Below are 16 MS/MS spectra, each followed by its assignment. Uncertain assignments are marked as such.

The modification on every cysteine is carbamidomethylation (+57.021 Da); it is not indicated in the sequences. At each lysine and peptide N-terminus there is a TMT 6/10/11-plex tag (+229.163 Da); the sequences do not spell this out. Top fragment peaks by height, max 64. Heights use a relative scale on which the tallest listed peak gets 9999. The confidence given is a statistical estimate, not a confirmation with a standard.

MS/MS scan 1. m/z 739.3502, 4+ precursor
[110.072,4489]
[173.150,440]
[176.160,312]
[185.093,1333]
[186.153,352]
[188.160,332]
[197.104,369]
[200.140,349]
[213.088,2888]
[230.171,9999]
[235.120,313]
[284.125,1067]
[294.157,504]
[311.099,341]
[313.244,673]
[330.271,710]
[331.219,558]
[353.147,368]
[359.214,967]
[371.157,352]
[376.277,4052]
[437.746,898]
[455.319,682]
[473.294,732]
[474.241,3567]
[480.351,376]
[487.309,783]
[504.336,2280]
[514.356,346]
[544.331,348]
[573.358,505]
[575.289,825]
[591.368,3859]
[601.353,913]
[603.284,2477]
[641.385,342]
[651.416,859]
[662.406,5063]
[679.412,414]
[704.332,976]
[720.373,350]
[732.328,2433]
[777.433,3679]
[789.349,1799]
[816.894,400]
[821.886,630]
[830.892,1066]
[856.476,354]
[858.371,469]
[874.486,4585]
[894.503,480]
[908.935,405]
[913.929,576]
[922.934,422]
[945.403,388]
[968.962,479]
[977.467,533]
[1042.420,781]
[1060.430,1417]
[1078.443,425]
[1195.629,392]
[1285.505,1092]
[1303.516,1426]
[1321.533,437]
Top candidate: no reliable match

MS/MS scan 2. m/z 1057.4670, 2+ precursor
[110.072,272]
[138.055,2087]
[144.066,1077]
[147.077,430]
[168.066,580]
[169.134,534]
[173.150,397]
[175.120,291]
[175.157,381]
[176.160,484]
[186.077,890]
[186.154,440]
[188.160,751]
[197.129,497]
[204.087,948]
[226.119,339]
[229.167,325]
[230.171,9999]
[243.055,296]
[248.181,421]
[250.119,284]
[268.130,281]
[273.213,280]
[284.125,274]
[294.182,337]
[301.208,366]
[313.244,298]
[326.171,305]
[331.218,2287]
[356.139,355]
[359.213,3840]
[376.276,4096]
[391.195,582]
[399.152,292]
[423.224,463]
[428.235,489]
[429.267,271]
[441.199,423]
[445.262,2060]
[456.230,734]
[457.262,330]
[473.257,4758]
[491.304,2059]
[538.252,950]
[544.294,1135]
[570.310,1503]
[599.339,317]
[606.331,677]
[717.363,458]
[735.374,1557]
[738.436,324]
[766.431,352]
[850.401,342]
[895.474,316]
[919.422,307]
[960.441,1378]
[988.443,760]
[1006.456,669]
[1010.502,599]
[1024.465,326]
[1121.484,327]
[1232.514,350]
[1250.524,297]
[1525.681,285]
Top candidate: ENPPVEDSS[Phospho]DEDDK (60%) / ENPPVEDS[Phospho]SDEDDK (35%)
Too few site-determining ions to place the modification firmly.
Identified fragments under the best match: 169.134 (internal PV-CO), 197.129 (internal PV), 230.171 (whole tag), 294.182 (internal PPV), 326.171 (internal PVE), 331.218 (a(1)), 359.213 (b(1)), 376.276 (y(1)), 423.224 (internal PPVE), 441.199 (internal PVED), 445.262 (a(2)), 456.230 (b(2)-NH3), 473.257 (b(2)), 491.304 (y(2)), 538.252 (internal PPVED), 570.310 (b(3)), 606.331 (y(3)), 717.363 (y(4)-H2O), 735.374 (y(4)), 738.436 (a(5)), 766.431 (b(5)), 850.401 (y(5)), 895.474 (b(6)), 919.422 (y(6)-H3PO4), 1006.456 (y(7)-H3PO4), 1010.502 (b(7)), 1121.484 (y(8)-H3PO4), 1250.524 (y(9)-H3PO4)

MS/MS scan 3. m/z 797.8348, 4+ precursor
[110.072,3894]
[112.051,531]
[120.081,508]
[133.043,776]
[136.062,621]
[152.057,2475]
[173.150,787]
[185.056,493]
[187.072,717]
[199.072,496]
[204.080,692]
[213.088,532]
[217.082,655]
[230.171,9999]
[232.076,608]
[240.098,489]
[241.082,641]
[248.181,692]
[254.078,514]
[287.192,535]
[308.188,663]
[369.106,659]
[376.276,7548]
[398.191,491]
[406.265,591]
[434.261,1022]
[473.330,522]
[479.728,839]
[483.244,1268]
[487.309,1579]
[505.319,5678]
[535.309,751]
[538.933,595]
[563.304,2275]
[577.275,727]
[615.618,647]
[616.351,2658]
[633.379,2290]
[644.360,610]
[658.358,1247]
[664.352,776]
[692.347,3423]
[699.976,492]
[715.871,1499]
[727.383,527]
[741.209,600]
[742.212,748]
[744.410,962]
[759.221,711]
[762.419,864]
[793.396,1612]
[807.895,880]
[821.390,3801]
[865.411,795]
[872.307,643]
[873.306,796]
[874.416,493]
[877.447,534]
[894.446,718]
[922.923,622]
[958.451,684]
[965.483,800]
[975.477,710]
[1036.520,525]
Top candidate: GFEEEHKDS[Phospho]DDDS[Phospho]SDDEQEK (50%) / GFEEEHKDS[Phospho]DDDSS[Phospho]DDEQEK (45%)
Too few site-determining ions to place the modification firmly.
Identified fragments under the best match: 110.072 (immonium H), 120.081 (immonium F), 230.171 (whole tag), 287.192 (b(1)), 308.188 (y(3)-H2O++), 376.276 (y(1)), 406.265 (a(2)), 434.261 (b(2)), 479.728 (b(6)++), 487.309 (y(2)-H2O), 505.319 (y(2)), 535.309 (a(3)), 563.304 (b(3)), 616.351 (y(3)-NH3), 633.379 (y(3)), 658.358 (b(7)++), 664.352 (a(4)), 692.347 (b(4)), 715.871 (b(8)++), 744.410 (y(4)-H2O), 762.419 (y(4)), 793.396 (a(5)), 807.895 (b(10)-H3PO4++), 821.390 (b(5)), 865.411 (b(11)-H3PO4++), 877.447 (y(5)), 922.923 (b(12)-H3PO4++), 958.451 (b(6))

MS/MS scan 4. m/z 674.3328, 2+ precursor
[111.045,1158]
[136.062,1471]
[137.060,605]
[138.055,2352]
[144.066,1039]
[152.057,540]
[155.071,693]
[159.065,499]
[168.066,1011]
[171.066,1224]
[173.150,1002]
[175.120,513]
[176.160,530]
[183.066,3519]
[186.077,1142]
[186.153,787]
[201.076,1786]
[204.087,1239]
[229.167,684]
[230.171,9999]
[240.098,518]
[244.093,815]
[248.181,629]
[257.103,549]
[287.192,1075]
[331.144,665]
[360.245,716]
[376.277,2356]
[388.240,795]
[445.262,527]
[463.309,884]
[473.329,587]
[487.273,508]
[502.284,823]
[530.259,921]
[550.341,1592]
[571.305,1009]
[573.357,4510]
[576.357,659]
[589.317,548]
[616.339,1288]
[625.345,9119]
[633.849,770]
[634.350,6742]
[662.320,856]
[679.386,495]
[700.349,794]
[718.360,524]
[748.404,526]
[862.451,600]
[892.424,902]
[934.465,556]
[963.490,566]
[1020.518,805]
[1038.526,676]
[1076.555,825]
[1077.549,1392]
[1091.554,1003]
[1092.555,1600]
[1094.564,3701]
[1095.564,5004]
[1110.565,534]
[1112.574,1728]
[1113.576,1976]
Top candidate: GTGGS[Phospho]ESSK (90%) / GTGGSES[Phospho]SK (5%)
Too few site-determining ions to place the modification firmly.
Modifications: phosphorylation on S5; Calculated mass: 1346.6485 Da
Identified fragments under the best match: 230.171 (whole tag), 287.192 (b(1)), 360.245 (a(2)), 376.277 (y(1)), 388.240 (b(2)), 445.262 (b(3)), 463.309 (y(2)), 502.284 (b(4)), 550.341 (y(3)), 571.305 (b(5)-H3PO4), 625.345 (p-H3PO4++), 679.386 (y(4)), 700.349 (b(6)-H3PO4), 748.404 (y(5)-H3PO4), 862.451 (y(7)-H3PO4), 963.490 (y(8)-H3PO4)

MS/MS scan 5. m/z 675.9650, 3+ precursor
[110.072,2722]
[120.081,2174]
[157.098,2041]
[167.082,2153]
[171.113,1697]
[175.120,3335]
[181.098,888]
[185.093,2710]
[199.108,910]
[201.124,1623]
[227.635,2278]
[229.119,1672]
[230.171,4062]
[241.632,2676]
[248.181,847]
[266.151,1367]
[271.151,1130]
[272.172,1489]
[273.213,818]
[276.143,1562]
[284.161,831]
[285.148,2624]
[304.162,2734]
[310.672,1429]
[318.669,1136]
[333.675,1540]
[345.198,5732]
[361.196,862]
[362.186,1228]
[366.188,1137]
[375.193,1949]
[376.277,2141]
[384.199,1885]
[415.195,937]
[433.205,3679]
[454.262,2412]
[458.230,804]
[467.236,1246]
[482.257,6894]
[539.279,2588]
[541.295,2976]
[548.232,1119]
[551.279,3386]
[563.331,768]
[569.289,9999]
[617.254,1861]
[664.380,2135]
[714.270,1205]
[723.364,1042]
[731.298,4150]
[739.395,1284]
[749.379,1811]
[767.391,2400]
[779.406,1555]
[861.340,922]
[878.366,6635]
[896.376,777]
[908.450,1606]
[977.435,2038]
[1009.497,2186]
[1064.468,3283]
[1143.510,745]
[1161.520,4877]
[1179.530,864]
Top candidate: DHSPTPSVFNS[Phospho]DEER (99%)
Modifications: phosphorylation on S11; Calculated mass: 2024.8680 Da
Identified fragments: 110.072 (immonium H), 120.081 (immonium F), 157.098 (internal SP-CO), 167.082 (internal SP-H2O), 171.113 (internal PT-CO), 175.120 (y(1)), 181.098 (internal PT-H2O), 185.093 (internal SP), 199.108 (internal PT), 230.171 (whole tag), 241.632 (b(2)++), 266.151 (internal PSV-H2O), 276.143 (b(3)-H2O++), 284.161 (internal PSV), 285.148 (b(3)++), 304.162 (y(2)), 333.675 (b(4)++), 345.198 (b(1)), 375.193 (b(5)-H2O++), 384.199 (b(5)++), 415.195 (y(3)-H2O), 433.205 (y(3)), 454.262 (a(2)), 467.236 (b(7)-H2O++), 482.257 (b(2)), 541.295 (a(3)), 548.232 (y(4)), 551.279 (b(3)-H2O), 569.289 (b(3)), 617.254 (y(5)-H3PO4), 731.298 (y(6)-H3PO4), 739.395 (a(5)), 749.379 (b(5)-H2O), 767.391 (b(5)), 878.366 (y(7)-H3PO4), 977.435 (y(8)-H3PO4), 1064.468 (y(9)-H3PO4), 1161.520 (y(10)-H3PO4)

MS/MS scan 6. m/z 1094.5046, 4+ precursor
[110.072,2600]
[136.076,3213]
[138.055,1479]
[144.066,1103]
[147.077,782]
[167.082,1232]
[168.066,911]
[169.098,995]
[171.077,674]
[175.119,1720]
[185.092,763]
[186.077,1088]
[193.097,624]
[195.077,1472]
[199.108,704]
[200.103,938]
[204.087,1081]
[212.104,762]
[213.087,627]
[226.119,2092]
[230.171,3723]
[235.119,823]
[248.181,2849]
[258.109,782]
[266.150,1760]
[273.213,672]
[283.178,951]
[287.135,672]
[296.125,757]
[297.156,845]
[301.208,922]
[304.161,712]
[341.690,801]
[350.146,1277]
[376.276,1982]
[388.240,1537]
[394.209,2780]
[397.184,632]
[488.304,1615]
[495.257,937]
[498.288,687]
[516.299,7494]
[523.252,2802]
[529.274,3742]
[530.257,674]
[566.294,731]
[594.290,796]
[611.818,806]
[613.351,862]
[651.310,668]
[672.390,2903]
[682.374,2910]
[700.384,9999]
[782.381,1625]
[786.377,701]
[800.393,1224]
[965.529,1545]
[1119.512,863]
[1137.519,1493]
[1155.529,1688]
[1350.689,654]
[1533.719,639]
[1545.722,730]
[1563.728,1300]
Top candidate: no confident match

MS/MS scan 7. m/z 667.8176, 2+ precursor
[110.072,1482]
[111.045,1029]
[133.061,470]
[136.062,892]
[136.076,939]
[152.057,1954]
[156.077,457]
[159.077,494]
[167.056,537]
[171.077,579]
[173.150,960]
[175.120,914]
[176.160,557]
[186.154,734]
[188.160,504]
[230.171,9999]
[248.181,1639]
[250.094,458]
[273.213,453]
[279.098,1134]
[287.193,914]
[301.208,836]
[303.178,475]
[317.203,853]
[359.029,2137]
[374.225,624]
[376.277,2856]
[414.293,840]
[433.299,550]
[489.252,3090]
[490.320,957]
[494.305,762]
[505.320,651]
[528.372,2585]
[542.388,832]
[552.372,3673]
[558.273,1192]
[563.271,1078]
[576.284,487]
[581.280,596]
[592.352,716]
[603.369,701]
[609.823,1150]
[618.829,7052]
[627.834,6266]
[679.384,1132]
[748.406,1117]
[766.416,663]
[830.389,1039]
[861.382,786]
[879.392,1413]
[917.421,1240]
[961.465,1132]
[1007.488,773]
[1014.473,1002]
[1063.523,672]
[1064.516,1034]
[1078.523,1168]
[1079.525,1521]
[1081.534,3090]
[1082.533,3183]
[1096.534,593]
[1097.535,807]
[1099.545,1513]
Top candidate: GSDS[Phospho]SSEK (65%) / GSDSS[Phospho]SEK (30%)
Too few site-determining ions to place the modification firmly.
Identified fragments under the best match: 230.171 (whole tag), 287.193 (b(1)), 374.225 (b(2)), 376.277 (y(1)), 489.252 (b(3)), 505.320 (y(2)), 558.273 (b(4)-H3PO4), 592.352 (y(3)), 618.829 (p-H3PO4++), 679.384 (y(4)), 748.406 (y(5)-H3PO4), 861.382 (b(7)-H3PO4)

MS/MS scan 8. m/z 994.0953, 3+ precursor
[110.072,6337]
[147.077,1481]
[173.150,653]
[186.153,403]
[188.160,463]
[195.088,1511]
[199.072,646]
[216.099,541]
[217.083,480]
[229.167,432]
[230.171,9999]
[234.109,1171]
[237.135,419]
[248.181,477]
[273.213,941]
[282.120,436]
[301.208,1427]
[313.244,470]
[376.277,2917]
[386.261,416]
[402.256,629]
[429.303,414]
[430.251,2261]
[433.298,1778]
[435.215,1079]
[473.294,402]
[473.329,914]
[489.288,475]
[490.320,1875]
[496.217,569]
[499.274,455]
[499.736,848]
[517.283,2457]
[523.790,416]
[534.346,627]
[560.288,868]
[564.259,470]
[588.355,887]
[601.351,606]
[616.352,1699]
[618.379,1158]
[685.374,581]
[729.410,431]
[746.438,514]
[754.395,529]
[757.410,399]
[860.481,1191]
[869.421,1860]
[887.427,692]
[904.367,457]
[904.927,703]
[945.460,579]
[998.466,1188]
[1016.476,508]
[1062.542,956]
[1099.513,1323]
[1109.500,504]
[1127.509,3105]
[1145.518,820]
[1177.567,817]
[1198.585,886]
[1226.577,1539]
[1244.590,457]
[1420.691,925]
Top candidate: none found

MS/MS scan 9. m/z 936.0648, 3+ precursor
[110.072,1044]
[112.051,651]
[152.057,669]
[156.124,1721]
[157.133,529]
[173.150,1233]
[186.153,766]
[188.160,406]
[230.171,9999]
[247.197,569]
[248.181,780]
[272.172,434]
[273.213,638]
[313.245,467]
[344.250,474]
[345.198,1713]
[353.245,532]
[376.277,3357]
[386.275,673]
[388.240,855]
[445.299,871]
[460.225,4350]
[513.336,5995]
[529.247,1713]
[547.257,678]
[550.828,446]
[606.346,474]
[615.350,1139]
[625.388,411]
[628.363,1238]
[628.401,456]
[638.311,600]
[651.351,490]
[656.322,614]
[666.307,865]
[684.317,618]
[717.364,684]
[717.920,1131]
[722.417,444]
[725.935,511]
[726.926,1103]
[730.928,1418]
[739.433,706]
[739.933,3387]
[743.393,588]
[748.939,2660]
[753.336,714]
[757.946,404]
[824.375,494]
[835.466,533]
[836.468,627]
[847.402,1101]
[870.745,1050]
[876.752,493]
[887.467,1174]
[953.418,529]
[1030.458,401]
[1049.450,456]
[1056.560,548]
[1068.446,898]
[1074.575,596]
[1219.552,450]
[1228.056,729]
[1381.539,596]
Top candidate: DDSHS[Phospho]AEDS[Phospho]EDEKDDHK (98%)
Modifications: phosphorylation on S5 and phosphorylation on S9; Calculated mass: 2805.1624 Da
Identified fragments: 110.072 (immonium H), 230.171 (whole tag), 345.198 (b(1)), 376.277 (y(1)), 460.225 (b(2)), 513.336 (y(2)), 529.247 (b(3)-H2O), 547.257 (b(3)), 550.828 (y(5)++), 606.346 (y(6)-H2O++), 615.350 (y(6)++), 628.363 (y(3)), 656.322 (a(4)), 666.307 (b(4)-H2O), 684.317 (b(4)), 717.364 (internal DEKD), 743.393 (y(4)), 753.336 (b(5)-H3PO4), 824.375 (b(6)-H3PO4), 953.418 (b(7)-H3PO4), 1068.446 (b(8)-H3PO4)

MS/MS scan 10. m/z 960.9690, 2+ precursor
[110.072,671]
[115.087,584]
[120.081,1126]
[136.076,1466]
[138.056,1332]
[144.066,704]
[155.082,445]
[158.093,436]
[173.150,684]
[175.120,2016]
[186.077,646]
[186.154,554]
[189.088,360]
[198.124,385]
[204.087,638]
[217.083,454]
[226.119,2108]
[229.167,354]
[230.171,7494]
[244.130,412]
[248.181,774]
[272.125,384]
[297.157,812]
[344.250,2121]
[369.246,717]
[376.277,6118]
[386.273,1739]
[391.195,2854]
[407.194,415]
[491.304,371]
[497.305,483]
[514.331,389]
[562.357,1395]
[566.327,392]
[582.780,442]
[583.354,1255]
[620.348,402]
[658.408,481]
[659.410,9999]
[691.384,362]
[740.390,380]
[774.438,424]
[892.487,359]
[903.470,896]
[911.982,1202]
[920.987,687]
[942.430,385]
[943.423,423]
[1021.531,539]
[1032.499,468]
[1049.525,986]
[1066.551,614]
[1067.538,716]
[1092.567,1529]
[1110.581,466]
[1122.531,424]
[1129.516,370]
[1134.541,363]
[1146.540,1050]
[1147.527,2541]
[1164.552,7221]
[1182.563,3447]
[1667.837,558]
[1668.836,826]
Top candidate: RQS[Phospho]SSYEDPWK (60%) / RQSSS[Phospho]YEDPWK (20%) / RQSS[Phospho]SYEDPWK (15%)
Too few site-determining ions to place the modification firmly.
Identified fragments under the best match: 136.076 (immonium Y), 230.171 (whole tag), 376.277 (y(1)), 386.273 (b(1)), 497.305 (b(2)-NH3), 514.331 (b(2)), 562.357 (y(2)), 582.780 (b(8)-H3PO4++), 583.354 (b(3)-H3PO4), 659.410 (y(3)), 774.438 (y(4)), 911.982 (p-H3PO4++), 1049.525 (b(7)-H3PO4), 1066.551 (y(6)), 1067.538 (y(6) isotope), 1164.552 (b(8)-H3PO4)

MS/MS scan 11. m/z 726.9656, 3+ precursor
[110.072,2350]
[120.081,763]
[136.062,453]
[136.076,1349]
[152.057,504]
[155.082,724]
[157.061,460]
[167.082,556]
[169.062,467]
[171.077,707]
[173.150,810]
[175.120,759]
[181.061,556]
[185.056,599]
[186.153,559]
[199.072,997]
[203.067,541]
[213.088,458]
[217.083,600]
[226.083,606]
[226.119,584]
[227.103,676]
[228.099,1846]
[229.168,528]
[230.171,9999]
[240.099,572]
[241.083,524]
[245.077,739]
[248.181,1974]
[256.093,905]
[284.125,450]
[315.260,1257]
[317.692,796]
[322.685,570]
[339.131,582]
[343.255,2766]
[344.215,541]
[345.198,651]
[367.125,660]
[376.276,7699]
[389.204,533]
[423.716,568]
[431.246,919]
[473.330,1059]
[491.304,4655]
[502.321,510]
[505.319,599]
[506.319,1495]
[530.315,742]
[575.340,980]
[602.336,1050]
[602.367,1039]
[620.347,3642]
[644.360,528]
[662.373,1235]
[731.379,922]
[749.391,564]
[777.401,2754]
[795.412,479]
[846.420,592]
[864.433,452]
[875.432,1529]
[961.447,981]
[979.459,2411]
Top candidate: IYS[Phospho]SDSDEGS[Phospho]EEDK (45%) / IYSS[Phospho]DSDEGS[Phospho]EEDK (30%) / IYSSDS[Phospho]DEGS[Phospho]EEDK (20%)
Too few site-determining ions to place the modification firmly.
Identified fragments under the best match: 136.076 (immonium Y), 185.056 (internal SD-H2O), 203.067 (internal SD), 217.083 (internal DE-CO), 230.171 (whole tag), 245.077 (internal DE), 315.260 (a(1)), 343.255 (b(1)), 376.276 (y(1)), 491.304 (y(2)), 506.319 (b(2)), 575.340 (b(3)-H3PO4), 602.336 (y(3)-H2O), 620.347 (y(3)), 662.373 (b(4)-H3PO4), 731.379 (y(4)-H2O), 749.391 (y(4)), 777.401 (b(5)-H3PO4), 864.433 (b(6)-H3PO4), 875.432 (y(6)-H3PO4), 979.459 (b(7)-H3PO4)

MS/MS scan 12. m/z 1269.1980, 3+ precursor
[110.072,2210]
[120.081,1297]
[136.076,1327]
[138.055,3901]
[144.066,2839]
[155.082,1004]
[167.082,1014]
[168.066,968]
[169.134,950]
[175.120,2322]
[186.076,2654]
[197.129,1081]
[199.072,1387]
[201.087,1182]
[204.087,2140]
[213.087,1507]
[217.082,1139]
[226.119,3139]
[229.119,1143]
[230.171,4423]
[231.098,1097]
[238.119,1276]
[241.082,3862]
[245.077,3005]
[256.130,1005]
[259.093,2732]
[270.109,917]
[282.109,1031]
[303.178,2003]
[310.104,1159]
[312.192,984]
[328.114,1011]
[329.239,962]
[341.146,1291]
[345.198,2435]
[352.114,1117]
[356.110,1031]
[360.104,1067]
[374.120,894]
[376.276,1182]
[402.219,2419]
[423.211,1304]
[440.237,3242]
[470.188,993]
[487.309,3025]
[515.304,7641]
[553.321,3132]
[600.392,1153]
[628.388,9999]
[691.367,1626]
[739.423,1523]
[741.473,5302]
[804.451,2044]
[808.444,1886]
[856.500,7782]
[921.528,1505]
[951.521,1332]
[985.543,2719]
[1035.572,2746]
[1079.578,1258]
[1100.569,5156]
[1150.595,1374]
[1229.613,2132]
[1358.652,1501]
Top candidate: DGLLLDEDEEEEEAAES[Phospho]EEDDNLS[Phospho]SVLHQR selected as M+1 (95%) / DGLLLDEDEEEEEAAES[Phospho]EEDDNLSS[Phospho]VLHQR selected as M+1 (5%)
Too few site-determining ions to place the modification firmly.
Modifications: phosphorylation on S17 and phosphorylation on S24; Calculated mass: 3803.5662 Da
Identified fragments under the best match: 110.072 (immonium H), 175.120 (y(1)), 201.087 (internal EA), 217.082 (internal DE-CO), 229.119 (internal LD), 230.171 (whole tag), 231.098 (internal EE-CO), 241.082 (internal EE-H2O), 245.077 (internal DE), 259.093 (internal EE), 303.178 (y(2)), 345.198 (b(1)), 356.110 (internal EDE-H2O), 360.104 (internal DED), 374.120 (internal EDE), 402.219 (b(2)), 423.211 (y(3)-NH3), 440.237 (y(3)), 487.309 (a(3)), 515.304 (b(3)), 553.321 (y(4)), 600.392 (a(4)), 628.388 (b(4)), 739.423 (y(6)), 741.473 (b(5)), 808.444 (y(7)-H3PO4), 856.500 (b(6)), 921.528 (y(8)-H3PO4), 985.543 (b(7)), 1035.572 (y(9)-H3PO4), 1100.569 (b(8)), 1150.595 (y(10)-H3PO4), 1229.613 (b(9)), 1358.652 (b(10))

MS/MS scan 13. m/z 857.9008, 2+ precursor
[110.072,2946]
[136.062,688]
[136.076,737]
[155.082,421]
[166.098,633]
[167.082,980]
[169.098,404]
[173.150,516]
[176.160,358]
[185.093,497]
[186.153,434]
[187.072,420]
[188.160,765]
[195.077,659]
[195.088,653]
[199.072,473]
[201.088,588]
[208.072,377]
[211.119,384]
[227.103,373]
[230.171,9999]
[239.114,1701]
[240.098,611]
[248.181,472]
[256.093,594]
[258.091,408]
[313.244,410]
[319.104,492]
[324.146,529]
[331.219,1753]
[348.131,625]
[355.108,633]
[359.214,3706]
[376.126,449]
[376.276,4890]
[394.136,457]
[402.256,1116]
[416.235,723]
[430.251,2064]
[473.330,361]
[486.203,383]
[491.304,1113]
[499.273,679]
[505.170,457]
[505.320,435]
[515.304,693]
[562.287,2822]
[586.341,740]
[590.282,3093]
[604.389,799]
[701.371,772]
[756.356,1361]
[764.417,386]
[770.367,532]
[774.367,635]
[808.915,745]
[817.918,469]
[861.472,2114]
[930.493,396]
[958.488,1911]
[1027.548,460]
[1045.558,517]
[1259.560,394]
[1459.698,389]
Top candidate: EACPS[Phospho]PCLDK (99%)
Modifications: phosphorylation on S5; Calculated mass: 1713.7873 Da
Identified fragments: 230.171 (whole tag), 331.219 (a(1)), 359.214 (b(1)), 376.276 (y(1)), 402.256 (a(2)), 430.251 (b(2)), 486.203 (internal PCLD), 491.304 (y(2)), 562.287 (a(3)), 590.282 (b(3)), 604.389 (y(3)), 756.356 (b(5)-H3PO4), 764.417 (y(4)), 808.915 (p-H3PO4++), 861.472 (y(5)), 930.493 (y(6)-H3PO4), 1027.548 (y(7)-H3PO4)

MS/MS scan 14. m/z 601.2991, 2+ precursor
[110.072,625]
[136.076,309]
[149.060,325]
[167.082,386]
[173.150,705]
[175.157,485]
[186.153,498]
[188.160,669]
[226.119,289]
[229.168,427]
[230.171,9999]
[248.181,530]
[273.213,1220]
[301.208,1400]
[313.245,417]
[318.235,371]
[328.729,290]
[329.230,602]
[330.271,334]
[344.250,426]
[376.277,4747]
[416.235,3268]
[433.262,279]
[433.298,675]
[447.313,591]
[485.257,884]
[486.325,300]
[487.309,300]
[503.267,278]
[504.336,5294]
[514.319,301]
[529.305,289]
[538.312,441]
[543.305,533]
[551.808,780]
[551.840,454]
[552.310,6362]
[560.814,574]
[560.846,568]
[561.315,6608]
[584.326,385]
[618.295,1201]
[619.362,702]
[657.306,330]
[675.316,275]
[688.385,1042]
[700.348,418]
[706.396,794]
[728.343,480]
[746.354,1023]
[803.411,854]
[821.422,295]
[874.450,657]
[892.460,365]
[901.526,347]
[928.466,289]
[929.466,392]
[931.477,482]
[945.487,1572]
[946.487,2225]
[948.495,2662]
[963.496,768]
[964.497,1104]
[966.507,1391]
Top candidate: ADS[Phospho]DGAK (99%)
Modifications: phosphorylation on S3; Calculated mass: 1200.5793 Da
Identified fragments: 230.171 (whole tag), 273.213 (a(1)), 301.208 (b(1)), 376.277 (y(1)), 416.235 (b(2)), 447.313 (y(2)), 485.257 (b(3)-H3PO4), 486.325 (y(3)-H2O), 487.309 (y(3)-NH3), 504.336 (y(3)), 552.310 (p-H3PO4++), 619.362 (y(4)), 657.306 (b(5)-H3PO4), 688.385 (y(5)-H3PO4), 728.343 (b(6)-H3PO4), 803.411 (y(6)-H3PO4)

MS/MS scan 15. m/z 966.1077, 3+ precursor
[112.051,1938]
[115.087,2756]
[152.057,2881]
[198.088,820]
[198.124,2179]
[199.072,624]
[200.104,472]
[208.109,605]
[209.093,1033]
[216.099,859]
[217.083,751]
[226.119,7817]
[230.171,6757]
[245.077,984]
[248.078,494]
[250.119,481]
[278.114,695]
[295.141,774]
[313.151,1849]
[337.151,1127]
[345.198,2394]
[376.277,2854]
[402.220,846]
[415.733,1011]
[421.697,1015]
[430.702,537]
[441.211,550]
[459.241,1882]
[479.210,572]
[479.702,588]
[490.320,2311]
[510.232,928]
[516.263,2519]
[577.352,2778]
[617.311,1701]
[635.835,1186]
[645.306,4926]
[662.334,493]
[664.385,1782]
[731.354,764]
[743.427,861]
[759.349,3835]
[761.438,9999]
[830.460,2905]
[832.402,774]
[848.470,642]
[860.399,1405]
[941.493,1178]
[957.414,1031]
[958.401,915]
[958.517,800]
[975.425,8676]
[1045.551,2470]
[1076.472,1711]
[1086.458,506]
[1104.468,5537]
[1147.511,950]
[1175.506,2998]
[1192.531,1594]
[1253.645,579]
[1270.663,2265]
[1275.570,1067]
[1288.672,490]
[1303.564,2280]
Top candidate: DGGGENTDEAQPQPQSQS[Phospho]PSSNK (95%) / DGGGENTDEAQPQPQS[Phospho]QSPSSNK (5%)
Too few site-determining ions to place the modification firmly.
Modifications: phosphorylation on S18; Calculated mass: 2895.2925 Da
Identified fragments under the best match: 198.088 (internal NT-H2O), 198.124 (internal QP-CO), 199.072 (internal TD-H2O), 200.104 (internal AQ), 216.099 (internal NT), 217.083 (internal TD), 226.119 (internal QP), 230.171 (whole tag), 245.077 (internal DE), 295.141 (internal PQS-H2O), 313.151 (internal PQS), 345.198 (b(1)), 376.277 (y(1)), 402.220 (b(2)), 415.733 (y(6)-H3PO4++), 441.211 (internal QPQS), 459.241 (b(3)), 490.320 (y(2)), 516.263 (b(4)), 577.352 (y(3)), 617.311 (a(5)), 635.835 (y(10)-H3PO4++), 645.306 (b(5)), 664.385 (y(4)), 731.354 (a(6)), 743.427 (y(5)-H2O), 759.349 (b(6)), 761.438 (y(5)), 830.460 (y(6)-H3PO4), 832.402 (a(7)), 860.399 (b(7)), 957.414 (b(8)-H2O), 958.401 (b(8)-NH3), 958.517 (y(7)-H3PO4), 975.425 (b(8)), 1045.551 (y(8)-H3PO4), 1076.472 (a(9)), 1086.458 (b(9)-H2O), 1104.468 (b(9)), 1147.511 (a(10)), 1175.506 (b(10)), 1270.663 (y(10)-H3PO4), 1275.570 (a(11)), 1303.564 (b(11))

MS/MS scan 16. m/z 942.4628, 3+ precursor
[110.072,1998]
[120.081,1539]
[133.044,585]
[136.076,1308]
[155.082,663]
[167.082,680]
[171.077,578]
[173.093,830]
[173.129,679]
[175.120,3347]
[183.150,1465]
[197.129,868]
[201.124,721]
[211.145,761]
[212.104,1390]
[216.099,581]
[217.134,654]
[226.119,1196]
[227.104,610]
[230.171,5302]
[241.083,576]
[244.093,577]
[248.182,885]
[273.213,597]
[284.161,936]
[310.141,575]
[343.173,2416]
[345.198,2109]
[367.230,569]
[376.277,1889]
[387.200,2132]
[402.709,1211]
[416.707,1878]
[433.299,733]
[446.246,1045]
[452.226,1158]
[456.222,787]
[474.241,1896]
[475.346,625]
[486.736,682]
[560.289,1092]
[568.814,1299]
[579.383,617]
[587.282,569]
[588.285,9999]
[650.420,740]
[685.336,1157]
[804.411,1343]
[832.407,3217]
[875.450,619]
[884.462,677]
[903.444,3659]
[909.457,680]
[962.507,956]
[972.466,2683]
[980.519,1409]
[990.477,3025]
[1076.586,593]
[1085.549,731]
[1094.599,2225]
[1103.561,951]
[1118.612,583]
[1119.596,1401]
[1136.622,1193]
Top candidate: no peptide assigned

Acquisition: Derived from Mus musculus.